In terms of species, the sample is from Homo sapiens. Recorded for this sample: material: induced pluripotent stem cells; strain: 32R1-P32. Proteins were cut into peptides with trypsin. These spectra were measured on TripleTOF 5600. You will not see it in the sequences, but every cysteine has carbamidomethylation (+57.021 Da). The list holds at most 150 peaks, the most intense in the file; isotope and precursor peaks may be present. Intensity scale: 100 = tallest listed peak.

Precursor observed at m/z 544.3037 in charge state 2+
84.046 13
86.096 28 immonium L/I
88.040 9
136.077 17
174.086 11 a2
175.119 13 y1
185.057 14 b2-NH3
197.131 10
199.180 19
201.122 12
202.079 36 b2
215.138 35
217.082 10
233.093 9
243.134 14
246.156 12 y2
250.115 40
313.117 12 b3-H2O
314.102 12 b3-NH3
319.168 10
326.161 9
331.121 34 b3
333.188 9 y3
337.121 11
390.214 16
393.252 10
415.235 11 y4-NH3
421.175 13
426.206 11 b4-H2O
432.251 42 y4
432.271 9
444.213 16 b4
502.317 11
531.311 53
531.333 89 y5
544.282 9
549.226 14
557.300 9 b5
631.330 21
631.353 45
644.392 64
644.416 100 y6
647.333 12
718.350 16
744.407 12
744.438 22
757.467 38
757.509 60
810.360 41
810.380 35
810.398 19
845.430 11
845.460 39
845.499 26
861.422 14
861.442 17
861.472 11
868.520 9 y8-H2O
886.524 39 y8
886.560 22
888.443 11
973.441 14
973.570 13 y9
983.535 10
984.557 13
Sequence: NSELLVVSAR (90%)
Chemical formula: C46H82N14O16; Mass error: -9.6 ppm; Species: Homo sapiens; Observed mass: 1086.593 Da